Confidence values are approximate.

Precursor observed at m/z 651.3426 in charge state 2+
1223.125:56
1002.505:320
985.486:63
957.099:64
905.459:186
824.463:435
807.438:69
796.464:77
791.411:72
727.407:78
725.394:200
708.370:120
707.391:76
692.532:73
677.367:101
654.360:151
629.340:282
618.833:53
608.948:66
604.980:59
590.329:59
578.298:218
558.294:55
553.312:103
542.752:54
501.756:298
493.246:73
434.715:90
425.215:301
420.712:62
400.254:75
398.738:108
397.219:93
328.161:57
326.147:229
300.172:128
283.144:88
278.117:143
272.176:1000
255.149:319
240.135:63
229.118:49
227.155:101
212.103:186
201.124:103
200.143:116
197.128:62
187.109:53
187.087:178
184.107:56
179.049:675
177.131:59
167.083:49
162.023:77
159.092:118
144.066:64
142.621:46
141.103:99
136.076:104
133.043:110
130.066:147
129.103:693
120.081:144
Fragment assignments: 179.049 (y1+ +C(+57.02)), 278.117 (y2+ +V), 578.298 (y5+ +KTA), 677.367 (y6+ +V), 791.411 (y7+ +N), 905.459 (y8+ +N), 1002.505 (y9+ +P), 501.756 (y9++), 558.294 (y10++ +I), 300.172 (b2+ +WI), 985.486 (y9-NH3+), 493.246 (y9-NH3++), 553.312 (b10-H2O++), 272.176 (a2+), 326.147 (int PNN), 328.161 (int NNV), 400.254 (int VKTA), 425.215 (int PNNV), 654.360 (int PNNVKT), 133.043 (imm C(cam)), 159.092 (imm W)
Peptide matches:
1. WIPNNVKTAVC(+57.02) | about even
2. WLPNNVKTAVC(+57.02) | about even
The sequence fits with Ile and with Leu.

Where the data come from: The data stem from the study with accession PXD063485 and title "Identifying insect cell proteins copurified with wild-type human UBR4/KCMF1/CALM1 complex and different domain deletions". Sampled organism(s): Trichoplusia ni. Sample conditions: strain: High Five cells; material: purified recombinant human UBR4/KCMF1/CALM1 complex with copurified insect proteins; extract: HisTrap affinity and size-exclusion purification. enzyme=Asp-N. Fragment spectra were generated by HCD and measured on Orbitrap Exploris 480.